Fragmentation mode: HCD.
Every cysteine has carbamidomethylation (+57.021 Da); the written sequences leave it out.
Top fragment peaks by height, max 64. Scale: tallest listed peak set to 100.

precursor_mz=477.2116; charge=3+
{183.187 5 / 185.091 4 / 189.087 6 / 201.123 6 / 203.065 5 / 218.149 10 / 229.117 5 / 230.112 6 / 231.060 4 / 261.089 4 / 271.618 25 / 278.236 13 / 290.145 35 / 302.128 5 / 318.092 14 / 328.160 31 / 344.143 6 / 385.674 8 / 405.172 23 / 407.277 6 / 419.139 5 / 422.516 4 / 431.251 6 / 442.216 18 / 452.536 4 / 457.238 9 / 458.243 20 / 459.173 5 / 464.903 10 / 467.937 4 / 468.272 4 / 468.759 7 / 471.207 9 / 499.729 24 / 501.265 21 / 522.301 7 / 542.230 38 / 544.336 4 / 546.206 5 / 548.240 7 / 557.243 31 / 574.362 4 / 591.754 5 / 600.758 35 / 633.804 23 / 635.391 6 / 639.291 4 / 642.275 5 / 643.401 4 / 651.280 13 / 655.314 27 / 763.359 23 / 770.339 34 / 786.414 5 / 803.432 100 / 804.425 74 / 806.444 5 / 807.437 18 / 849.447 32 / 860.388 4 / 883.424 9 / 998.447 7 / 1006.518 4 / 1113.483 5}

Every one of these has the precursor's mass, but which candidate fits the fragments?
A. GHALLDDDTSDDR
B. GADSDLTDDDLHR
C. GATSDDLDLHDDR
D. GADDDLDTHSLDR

Option: C; peptide: GATSDDLDLHDDR.

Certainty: 0.99
Annotated peaks: 542.230: y4, 600.758: y10(2+), 290.145: y2, 770.339: y6, 557.243: y9(2+), 328.160: y5(2+), 655.314: y5, 271.618: y4(2+), 499.729: y8(2+), 405.172: y3, 442.216: y7(2+), 318.092: int SDD, 651.280: y11(2+), 471.207: precursor-H2O(3+), 883.424: y7, 385.674: y6(2+), 998.447: y8, 548.240: y9-H2O(2+), 189.087: int TS, 201.123: int DL-CO, 230.112: b3, 344.143: int DDL, 1113.483: y9, 203.065: int SD, 591.754: y10-H2O(2+), 459.173: int DDLD, 419.139: int TSDD, 642.275: b7-H2O, 229.117: int DL, 231.060: int DD